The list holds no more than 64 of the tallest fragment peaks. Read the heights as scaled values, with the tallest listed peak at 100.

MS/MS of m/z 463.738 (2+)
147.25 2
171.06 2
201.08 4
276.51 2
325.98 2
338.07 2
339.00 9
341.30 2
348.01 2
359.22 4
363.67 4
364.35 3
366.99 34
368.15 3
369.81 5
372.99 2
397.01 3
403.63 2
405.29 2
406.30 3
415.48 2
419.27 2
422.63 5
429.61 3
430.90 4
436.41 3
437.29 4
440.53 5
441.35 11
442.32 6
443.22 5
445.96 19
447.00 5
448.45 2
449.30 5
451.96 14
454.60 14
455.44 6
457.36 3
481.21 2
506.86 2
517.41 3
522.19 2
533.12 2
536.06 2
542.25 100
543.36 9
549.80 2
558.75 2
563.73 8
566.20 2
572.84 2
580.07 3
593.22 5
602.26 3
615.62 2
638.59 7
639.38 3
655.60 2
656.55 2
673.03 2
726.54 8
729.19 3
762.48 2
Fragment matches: y3 at 441.35; y4 at 542.25; y6 at 726.54; b2 at 201.08; parent-H2O++ at 454.60; y4 isotope at 543.36
Best hit: EAAITFM[Oxidation]K (0.98)
Modified residues: oxidation on M7
Share of listed intensity explained: 37%
Bonds covered: 3 of 7
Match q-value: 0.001

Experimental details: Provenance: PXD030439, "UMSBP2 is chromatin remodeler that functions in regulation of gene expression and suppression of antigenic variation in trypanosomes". Origin (species): Trypanosoma brucei. Conditions of this sample: material: cell lysate; treatment: affinity pull-down with TbUMSBP2 bait; extract: high-salt eluate, SDS-PAGE gel band, tryptic digest. The proteins were cleaved with trypsin. The fragmentation method was CID, and the measurements were made on LTQ Orbitrap. Fragment tolerance: 0.5 m/z.